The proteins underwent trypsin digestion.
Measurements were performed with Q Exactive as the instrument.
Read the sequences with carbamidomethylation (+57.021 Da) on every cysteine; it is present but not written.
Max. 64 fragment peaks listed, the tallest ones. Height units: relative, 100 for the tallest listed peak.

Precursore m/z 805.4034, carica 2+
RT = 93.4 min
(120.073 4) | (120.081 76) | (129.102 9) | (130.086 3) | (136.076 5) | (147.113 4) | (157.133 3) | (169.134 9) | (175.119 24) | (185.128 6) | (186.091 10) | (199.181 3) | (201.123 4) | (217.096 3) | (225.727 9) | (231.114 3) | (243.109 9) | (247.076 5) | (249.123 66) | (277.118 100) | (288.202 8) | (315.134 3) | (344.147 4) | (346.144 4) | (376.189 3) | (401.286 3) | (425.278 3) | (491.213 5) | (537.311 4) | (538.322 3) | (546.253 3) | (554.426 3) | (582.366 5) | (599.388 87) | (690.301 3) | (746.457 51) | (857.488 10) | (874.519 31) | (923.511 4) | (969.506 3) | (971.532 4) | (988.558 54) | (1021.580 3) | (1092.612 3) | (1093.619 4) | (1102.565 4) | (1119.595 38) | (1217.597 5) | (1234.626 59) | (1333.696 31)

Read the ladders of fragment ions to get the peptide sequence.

The precursor at m/z 805.4034, charge 2+, has a neutral mass of 1608.792 Da.

y series read C-terminus first; origin at water plus a proton (19.018):
y1 175.119: +156.101 = R
y2 288.202: +113.083 = L/I
y3 401.286: +113.084 = L/I
y5 599.388: +198.102 = a gap consistent with P + T
y6 746.457: +147.069 = F
y7 874.519: +128.062 = Q
y8 988.558: +114.039 = N
y9 1119.595: +131.037 = M
y10 1234.626: +115.031 = D
y11 1333.696: +99.070 = V
Whole peptide (MH+) minus the last y ion: 276.10 = a gap consistent with E + F

b series | from N-terminus | start H+ (1.007):
b2 277.118: +276.111 = a gap consistent with E + F
b3 376.189: +99.071 = V
b4 491.213: +115.024 = D

What the steps support is <276.111>VDMNQF<198.102>LLR; they leave the rest open. L is written for L/I.

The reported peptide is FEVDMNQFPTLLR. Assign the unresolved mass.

FE accounts for the 276.111 gap (calc. 276.111).
PT accounts for the 198.102 gap (calc. 198.100).
Its calculated mass is 1608.797 Da, and the precursor gives 1608.792.

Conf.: 99%
Fragment annotation:
m/z 175.119: y1
m/z 288.202: y2
m/z 401.286: y3
m/z 599.388: y5
m/z 746.457: y6
m/z 874.519: y7
m/z 988.558: y8
m/z 1119.595: y9
m/z 1234.626: y10
m/z 1333.696: y11
m/z 277.118: b2
m/z 376.189: b3
m/z 491.213: b4
m/z 582.366: y5-NH3
m/z 857.488: y7-NH3
m/z 971.532: y8-NH3
m/z 1102.565: y9-NH3
m/z 1217.597: y10-NH3
m/z 249.123: a2
m/z 243.109: internal NQ
m/z 247.076: internal DM
m/z 344.147: internal EVD
m/z 346.144: internal VDM
m/z 425.278: internal PTLL
m/z 120.081: Imm-F